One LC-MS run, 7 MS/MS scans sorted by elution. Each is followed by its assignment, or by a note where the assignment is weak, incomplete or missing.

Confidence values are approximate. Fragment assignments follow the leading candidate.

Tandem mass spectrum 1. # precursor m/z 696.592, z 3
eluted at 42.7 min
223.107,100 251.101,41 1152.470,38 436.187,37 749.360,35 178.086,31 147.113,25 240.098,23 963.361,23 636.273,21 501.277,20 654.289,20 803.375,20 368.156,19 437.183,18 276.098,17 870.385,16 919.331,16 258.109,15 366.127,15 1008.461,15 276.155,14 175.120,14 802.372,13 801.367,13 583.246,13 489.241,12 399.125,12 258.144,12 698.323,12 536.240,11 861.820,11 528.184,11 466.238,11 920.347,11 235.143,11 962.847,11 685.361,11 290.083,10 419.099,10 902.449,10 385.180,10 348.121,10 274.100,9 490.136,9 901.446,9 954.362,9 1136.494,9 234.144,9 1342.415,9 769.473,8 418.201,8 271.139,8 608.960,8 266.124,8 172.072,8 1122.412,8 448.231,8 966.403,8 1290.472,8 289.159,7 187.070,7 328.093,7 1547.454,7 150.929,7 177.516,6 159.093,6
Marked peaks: a2 (223.107), b2 (251.101), y10 (1152.470), y3 (436.187), y1 (147.113), y5-H2O (636.273), y5 (654.289), y16++ (919.331), b3 (366.127), y2 (276.155), y4 (583.246), y2-H2O (258.144), y15++ (861.820), y17++ (962.847), b3-H2O (348.121), int. SDA (274.100), y17-NH3++ (954.362), y8 (966.403)
Peptide matches:
#1 YSDASDC[+57.0215]HGED[-18.0106]SQAFC[+57.0215]EK (prob. 60%)
#2 YSDASDC[+57.0215]HGEDS[-18.0106]QAFC[+57.0215]EK (prob. 20%)
#3 anything else (prob. 20%)

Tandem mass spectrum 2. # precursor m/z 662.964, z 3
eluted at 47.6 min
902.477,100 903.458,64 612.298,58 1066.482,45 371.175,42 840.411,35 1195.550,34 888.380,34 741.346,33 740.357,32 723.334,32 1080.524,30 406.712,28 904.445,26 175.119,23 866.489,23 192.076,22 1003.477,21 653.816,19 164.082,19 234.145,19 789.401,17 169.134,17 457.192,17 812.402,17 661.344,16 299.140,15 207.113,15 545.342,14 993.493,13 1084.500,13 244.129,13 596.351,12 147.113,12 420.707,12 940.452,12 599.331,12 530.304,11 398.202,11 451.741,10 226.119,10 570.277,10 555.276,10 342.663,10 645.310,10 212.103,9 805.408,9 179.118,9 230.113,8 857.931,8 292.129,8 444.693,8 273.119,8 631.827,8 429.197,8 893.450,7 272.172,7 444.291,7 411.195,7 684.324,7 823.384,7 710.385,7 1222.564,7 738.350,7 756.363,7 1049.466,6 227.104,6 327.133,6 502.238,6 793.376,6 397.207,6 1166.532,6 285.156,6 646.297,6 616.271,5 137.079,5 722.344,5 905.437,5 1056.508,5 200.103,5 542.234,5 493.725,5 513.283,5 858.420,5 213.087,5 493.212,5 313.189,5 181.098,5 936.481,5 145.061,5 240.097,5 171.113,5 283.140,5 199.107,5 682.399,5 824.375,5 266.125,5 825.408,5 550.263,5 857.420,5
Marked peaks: -
Peptide matches: unidentified

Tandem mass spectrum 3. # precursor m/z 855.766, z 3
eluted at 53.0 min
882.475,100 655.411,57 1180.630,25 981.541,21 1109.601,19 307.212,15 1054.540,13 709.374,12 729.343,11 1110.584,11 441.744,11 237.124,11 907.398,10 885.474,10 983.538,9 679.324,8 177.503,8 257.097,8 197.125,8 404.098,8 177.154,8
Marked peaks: y8 (882.475), y11 (1180.630), y9 (981.541), y10 (1109.601), b3-H2O (307.212), y8++ (441.744), int. PV (197.125)
Peptide matches:
#1 KPVDEYKDC[+57.0215]HLAQVPSH[+15.9949]TVVAR (prob. 20%)
#2 KPVDEYKDC[+57.0215]HLAQVP[+15.9949]SHTVVAR (prob. 15%)
#3 anything else (prob. 65%)

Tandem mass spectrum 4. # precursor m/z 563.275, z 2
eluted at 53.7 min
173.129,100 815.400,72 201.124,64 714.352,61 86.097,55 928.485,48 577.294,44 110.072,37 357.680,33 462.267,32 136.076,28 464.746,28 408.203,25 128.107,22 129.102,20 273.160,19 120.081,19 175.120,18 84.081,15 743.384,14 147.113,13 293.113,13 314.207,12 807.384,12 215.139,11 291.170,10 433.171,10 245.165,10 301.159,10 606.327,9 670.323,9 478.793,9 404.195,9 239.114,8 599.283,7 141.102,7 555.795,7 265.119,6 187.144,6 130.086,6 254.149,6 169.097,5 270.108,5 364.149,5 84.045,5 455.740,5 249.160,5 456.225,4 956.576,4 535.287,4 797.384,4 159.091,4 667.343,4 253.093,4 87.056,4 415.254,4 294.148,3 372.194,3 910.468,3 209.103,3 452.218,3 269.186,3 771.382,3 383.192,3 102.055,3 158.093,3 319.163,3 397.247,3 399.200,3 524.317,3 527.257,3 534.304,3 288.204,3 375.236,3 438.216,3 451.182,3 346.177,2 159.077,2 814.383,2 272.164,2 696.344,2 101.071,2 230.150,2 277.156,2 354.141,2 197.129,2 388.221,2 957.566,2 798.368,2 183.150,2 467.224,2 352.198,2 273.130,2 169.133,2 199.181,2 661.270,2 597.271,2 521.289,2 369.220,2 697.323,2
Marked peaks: imm. L/I (86.097), imm. H (110.072), imm. Y (136.076), a1 (128.107), y1-H2O (129.102), imm. F (120.081), imm. K-NH3 (84.081), y7-CH4SO (743.384), y1 (147.113), y7 (807.384), a2 (291.170), b2-H2O (301.159), y6-CH4SO (606.327), y6 (670.323), y7++ (404.195), y5 (599.283), y1-NH3 (130.086), b3 (456.225), y5-CH4SO (535.287), y2 (294.148), y7-CH4SO++ (372.194), y4 (452.218), b2 (319.163), b4 (527.257), b3-H2O (438.216), b7-H2O (814.383), y2-CH4SO (230.150), y4-CH4SO (388.221)
Peptide matches:
#1 [+42.0106]-LYHAFSAM[+15.9949]K (prob. 45%)
#2 anything else (prob. 55%)

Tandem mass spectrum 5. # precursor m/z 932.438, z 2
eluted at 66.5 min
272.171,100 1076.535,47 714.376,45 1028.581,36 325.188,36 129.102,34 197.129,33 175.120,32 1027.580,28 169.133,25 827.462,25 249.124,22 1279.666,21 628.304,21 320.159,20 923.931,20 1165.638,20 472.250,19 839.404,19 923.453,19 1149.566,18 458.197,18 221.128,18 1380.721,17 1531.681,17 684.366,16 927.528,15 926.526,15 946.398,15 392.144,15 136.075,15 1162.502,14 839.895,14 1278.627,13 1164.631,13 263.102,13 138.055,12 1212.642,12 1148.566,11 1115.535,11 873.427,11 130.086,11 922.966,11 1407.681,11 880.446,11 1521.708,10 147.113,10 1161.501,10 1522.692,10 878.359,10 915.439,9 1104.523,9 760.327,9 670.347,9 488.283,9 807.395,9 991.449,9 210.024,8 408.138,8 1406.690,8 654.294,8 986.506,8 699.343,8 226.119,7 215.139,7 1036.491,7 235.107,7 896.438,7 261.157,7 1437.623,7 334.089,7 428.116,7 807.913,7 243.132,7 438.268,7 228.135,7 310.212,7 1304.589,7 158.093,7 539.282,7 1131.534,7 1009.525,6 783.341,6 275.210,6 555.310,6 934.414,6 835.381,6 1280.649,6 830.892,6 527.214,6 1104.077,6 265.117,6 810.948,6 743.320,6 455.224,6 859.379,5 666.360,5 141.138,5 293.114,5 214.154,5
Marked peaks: a9 (1076.535), y1 (175.120), precursor-NH3++ (923.931), y13++ (839.404), b4 (458.197), imm. Y (136.075), y10 (1278.627), y9 (1115.535), y7 (873.427), y12 (1521.708), b7 (878.359), b9 (1104.523), y6 (760.327), b8 (991.449), y11 (1406.690), y8 (986.506), y1-NH3 (158.093), y13-NH3++ (830.892), y6-NH3 (743.320)
Peptide matches:
#1 ADRDQYELLC[+57.0215]LD[-18.0106]NTR (prob. 60%)
#2 ADRDQYELLC[+57.0215]LDNT[-18.0106]R (prob. 25%)
#3 anything else (prob. 15%)
Source protein: Serotransferrin (TF, P02787)

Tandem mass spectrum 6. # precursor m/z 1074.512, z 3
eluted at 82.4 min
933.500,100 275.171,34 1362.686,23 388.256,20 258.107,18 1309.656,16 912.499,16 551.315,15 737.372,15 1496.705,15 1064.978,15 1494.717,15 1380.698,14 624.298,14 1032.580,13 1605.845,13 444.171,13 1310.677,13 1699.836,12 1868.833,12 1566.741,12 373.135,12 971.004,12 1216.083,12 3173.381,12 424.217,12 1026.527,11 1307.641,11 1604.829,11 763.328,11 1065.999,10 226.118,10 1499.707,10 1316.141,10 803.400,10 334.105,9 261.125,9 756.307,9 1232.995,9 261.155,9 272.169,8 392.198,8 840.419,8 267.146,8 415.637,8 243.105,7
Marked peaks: y8 (933.500), y12 (1362.686), b3 (258.107), y6 (737.372), y25-H2O++ (1380.698), y5 (624.298), y9 (1032.580), y14 isotope (1605.845), b5 (444.171), b4 (373.135), y22++ (1216.083), y3 (424.217), y24-NH3++ (1307.641), y14 (1604.829), y24++ (1316.141), int. DAM[+15.9949] (334.105)
Peptide matches:
#1 GEADAM[+15.9949]SLDGGYVYTAGK[+57.0215]C[+57.0215]GLVPVLAENYK (prob. 35%)
#2 anything else (prob. 65%)

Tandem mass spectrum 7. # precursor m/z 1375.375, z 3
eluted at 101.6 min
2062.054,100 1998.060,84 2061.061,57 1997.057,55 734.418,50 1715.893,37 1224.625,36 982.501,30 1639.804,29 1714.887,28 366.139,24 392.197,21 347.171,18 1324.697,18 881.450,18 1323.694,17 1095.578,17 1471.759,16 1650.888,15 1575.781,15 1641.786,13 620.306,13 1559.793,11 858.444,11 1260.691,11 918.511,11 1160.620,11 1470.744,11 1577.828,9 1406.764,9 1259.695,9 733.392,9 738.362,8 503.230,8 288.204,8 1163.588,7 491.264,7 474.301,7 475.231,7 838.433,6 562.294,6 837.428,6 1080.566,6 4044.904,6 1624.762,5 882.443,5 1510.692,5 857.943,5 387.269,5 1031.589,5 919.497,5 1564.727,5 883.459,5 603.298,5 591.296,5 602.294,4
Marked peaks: b18 isotope (2062.054), b18 (2061.061), b6 (734.418), b10 (1224.625), b7 (881.450), b13++ (733.392), y2 (288.204)
Peptide matches:
#1 KYETVIM[+15.9949]PVFGIATPFHIATIKNISMSVEGDYTYLR selected as M+3 (prob. 30%)
#2 KYETVIM[+15.9949]PVFGIATPFHIATIKN[+0.9840]ISMSVEGDYTYLR selected as M+2 (prob. 20%)
#3 anything else (prob. 50%)

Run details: The sample was sourced from Homo sapiens. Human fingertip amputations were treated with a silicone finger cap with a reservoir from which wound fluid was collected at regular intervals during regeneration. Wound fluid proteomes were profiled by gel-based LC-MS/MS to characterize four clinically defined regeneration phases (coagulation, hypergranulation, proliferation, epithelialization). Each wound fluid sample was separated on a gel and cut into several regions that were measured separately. Sample conditions: material: wound fluid; clinical group: fingertip amputation wound; treatment: silicone finger cap. The protein sample was treated with trypsin for digestion. Data were collected on Q Exactive HF.